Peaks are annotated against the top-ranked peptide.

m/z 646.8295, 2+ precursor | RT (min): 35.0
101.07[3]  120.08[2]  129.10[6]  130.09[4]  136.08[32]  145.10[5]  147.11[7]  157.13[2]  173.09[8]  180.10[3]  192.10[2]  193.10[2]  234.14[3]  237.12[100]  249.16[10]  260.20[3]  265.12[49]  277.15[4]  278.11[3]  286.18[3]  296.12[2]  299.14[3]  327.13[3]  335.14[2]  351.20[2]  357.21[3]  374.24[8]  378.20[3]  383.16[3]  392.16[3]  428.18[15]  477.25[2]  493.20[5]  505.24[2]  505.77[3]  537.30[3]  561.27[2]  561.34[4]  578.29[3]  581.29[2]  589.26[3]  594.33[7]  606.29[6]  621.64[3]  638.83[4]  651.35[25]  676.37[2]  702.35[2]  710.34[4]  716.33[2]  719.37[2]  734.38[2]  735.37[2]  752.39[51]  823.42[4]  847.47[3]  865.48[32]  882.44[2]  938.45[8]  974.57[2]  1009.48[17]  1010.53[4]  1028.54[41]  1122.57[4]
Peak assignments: y1 147.11; y2 260.20; y3 374.24; y4 537.30; y5 594.33; y6 651.35; y7 752.39; y8 865.48; y9 1028.54; b2 265.12; b3 428.18; y1-H2O 129.10; y1-NH3 130.09; y3-NH3 357.21; y7-H2O 734.38; y7-NH3 735.37; y8-H2O 847.47; y9-H2O 1010.53; y9-H2O(2+) 505.77; a2 237.12; int. YL-CO 249.16; int. YL 277.15; int. YN 278.11; int. YY-CO 299.14; int. YY 327.13; int. GYN 335.14; int. YLT 378.20; int. GGYN 392.16; imm. Y 136.08
Proposed sequence: TYYLTGGYNIK, very strong, 99%
Elemental formula: C61H89N13O18; Precursor mass error: -0.3 ppm; Explained intensity: 77%; Cleavages seen: 9 of 10; Measured neutral mass: 1291.644 Da; Residues the ladder does not order: T1-Y2

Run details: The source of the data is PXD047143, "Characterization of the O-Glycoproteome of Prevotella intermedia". The sample derives from Prevotella intermedia ATCC 25611 = DSM 20706. Sample details: strain: ATCC 25611. Proteins were cut into peptides with trypsin. Analysis was carried out on Orbitrap Fusion Lumos.